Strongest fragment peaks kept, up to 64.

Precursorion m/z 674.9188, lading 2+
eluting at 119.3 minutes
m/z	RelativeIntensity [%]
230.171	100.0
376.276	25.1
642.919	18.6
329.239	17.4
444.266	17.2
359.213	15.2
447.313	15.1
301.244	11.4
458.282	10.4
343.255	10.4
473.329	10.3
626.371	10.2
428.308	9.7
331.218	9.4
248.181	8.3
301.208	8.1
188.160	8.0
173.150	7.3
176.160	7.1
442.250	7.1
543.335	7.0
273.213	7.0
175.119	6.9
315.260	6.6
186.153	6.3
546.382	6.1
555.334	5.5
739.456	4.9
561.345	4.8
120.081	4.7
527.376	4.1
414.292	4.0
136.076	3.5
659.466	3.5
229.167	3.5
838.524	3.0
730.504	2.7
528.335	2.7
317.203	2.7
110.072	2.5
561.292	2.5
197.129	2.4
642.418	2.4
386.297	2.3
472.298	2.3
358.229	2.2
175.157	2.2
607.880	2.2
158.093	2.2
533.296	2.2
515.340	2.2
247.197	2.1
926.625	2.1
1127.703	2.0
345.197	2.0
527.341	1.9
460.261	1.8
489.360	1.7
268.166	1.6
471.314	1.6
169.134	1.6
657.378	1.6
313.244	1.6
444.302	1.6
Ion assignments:
376.276	y1
447.313	y2
546.382	y3
659.466	y4
730.504	y5
359.213	b1
926.625	y7-CH4SO
442.250	b2-CH4SO
555.334	b3-CH4SO
626.371	b4-CH4SO
739.456	b5-CH4SO
838.524	b6-CH4SO
331.218	a1
642.919	precursor-CH4SO²⁺
230.171	whole tag
Likeliest peptide: [TMT6plex]-EM[Oxidation]LALVAK[TMT6plex]
Posterior probability: 98%
Runners-up: none
PTMs: a TMT 6/10/11-plex tag on the N-terminus, oxidation on M2 and a TMT 6/10/11-plex tag on K8; Theoretical neutral mass: 1347.8202 Da; Precursor mass error: +2.1 ppm; Matched intensity: 49%; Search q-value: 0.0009; Protein match: Adenylyl cyclase-associated protein (EMIHUDRAFT_466266, R1CZS5); Order not fixed by the main ion series: M2-L3

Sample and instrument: The material is from Emiliania huxleyi. Enzymatic digestion was performed using trypsin. Fragmentation was carried out by HCD, with Q Exactive HF as the instrument.